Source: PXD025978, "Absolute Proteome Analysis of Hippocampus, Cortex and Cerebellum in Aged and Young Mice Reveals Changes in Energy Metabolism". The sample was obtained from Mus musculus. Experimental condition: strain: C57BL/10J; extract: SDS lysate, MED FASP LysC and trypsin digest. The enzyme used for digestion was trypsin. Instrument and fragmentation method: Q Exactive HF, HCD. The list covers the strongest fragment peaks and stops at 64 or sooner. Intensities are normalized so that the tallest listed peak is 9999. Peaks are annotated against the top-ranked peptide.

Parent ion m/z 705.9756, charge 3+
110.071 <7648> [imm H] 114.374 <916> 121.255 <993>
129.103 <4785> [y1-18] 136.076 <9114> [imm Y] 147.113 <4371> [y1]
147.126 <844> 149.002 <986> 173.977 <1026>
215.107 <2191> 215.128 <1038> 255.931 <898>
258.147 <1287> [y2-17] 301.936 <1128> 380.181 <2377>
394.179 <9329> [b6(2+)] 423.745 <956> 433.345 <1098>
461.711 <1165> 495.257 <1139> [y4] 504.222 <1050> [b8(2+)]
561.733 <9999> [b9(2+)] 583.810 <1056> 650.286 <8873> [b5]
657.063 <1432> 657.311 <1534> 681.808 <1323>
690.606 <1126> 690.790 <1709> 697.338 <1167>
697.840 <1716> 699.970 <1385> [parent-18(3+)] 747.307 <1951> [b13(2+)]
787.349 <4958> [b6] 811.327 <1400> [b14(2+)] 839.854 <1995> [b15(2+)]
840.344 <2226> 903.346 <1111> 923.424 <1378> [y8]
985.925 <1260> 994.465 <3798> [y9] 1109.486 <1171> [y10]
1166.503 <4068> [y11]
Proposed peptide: RTNYDHYGDAGENQGYQK
Conf.: almost certain, 99%
Elemental formula: C89H126N28O33 | Calculated mass: 2114.9042 Da | Precursor mass error: +0.4 ppm | Intensity explained: 72% | Backbone bonds with an ion: 10 of 17 | Protein's organism: Mus musculus | Measured neutral mass: 2114.905 Da | Stretches of unproven order: R1-D5, G11-N13, Y16-Q17